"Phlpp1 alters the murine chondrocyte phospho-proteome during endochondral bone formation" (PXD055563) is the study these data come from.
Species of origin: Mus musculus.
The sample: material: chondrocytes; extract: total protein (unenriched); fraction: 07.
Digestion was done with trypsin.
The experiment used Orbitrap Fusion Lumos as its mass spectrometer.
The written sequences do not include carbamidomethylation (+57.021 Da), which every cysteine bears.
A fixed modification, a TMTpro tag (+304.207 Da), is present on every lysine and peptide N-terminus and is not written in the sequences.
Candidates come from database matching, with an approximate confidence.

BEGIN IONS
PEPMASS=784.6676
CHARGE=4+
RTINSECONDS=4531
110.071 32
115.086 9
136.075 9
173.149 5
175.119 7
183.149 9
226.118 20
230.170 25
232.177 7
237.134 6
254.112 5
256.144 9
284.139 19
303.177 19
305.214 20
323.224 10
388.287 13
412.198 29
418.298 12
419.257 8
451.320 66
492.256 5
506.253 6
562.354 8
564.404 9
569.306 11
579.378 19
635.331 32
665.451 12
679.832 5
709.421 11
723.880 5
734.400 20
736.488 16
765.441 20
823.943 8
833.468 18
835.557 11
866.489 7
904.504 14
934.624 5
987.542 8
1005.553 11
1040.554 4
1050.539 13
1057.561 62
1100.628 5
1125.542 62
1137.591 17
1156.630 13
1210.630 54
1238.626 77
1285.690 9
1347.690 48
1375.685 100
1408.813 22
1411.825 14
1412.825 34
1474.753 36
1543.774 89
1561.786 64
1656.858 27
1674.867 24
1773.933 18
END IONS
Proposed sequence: RENFCNIHVSLVPQPSSTGEQK (secure)
PTMs: only the fixed ones; Formula: C123[13C]14H221N35[15N]4O42S; Mass error: -0.5 ppm; Explained intensity: 59%; Cleavages seen: 14 of 21; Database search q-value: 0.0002; Protein match: CTP synthase 1 (Ctps1, P70698); Protein positions: 172-193; Precursor neutral mass: 3134.641 Da; Order not fixed by the main ion series: R1-C5, P13-Q14, G19-E20
Assignments:
* 110.071 = immonium H
* 226.118 = internal PQ
* 237.134 = internal HV
* 305.214 = cleaved tag
* 451.320 = y1
* 492.256 = b9+++
* 506.253 = b5++
* 569.306 = y8++
* 579.378 = y2
* 679.832 = b8-NH3++
* 765.441 = y4
* 866.489 = y5
* 1040.554 = y7
* 1125.542 = b6
* 1210.630 = a7
* 1238.626 = b7
* 1347.690 = a8
* 1375.685 = b8
* 1474.753 = b9
* 1543.774 = b10-H2O
* 1561.786 = b10
* 1656.858 = b11-H2O
* 1674.867 = b11
* 1773.933 = b12